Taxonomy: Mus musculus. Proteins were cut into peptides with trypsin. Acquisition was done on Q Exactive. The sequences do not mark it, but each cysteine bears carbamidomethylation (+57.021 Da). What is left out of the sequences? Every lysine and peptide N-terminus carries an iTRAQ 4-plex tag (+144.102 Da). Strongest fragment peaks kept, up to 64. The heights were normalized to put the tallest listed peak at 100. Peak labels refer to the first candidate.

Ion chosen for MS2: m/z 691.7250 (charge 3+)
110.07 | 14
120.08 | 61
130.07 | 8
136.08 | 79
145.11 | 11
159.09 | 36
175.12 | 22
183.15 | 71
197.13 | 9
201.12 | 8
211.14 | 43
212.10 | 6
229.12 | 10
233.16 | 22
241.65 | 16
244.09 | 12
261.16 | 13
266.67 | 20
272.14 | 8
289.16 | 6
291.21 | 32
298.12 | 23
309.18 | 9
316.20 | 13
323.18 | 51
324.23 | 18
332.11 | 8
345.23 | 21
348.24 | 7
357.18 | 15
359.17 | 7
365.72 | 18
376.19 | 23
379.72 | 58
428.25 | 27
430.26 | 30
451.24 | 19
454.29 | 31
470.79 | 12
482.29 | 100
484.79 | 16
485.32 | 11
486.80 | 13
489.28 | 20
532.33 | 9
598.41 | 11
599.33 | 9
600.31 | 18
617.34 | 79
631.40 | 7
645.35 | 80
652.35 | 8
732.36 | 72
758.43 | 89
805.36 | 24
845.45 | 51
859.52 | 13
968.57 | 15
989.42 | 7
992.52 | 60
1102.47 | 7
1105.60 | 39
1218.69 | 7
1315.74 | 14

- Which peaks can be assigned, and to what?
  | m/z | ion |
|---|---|
| 175.12 | y1 |
| 289.16 | y2 |
| 376.19 | y3 |
| 489.28 | y4 |
| 617.34 | y5 |
| 732.36 | y6 |
| 845.45 | y7 |
| 992.52 | y8 |
| 1105.60 | y9 |
| 1218.69 | y10 |
| 1315.74 | y11 |
| 345.23 | b2 |
| 482.29 | b3 |
| 241.65 | b3(2+) |
| 645.35 | b4 |
| 323.18 | b4(2+) |
| 758.43 | b5 |
| 379.72 | b5(2+) |
| 428.25 | b6(2+) |
| 968.57 | b7 |
| 484.79 | b7(2+) |
| 272.14 | y2-NH3 |
| 359.17 | y3-NH3 |
| 599.33 | y5-H2O |
| 600.31 | y5-NH3 |
| 454.29 | a3 |
| 183.15 | internal-LP-CO |
| 201.12 | internal-LS |
| 211.14 | internal-LP |
| 229.12 | internal-ID |
| 233.16 | internal-LF-CO |
| 244.09 | internal-DQ |
| 261.16 | internal-LF |
| 324.23 | internal-LPI |
| 357.18 | internal-IDQ |
| 110.07 | imm(H) |
| 120.08 | imm(F) |
| 136.08 | imm(Y) |
| 145.11 | tag ion |

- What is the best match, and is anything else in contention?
  1. TVHYLPILFIDQLSNR (prob. 99%)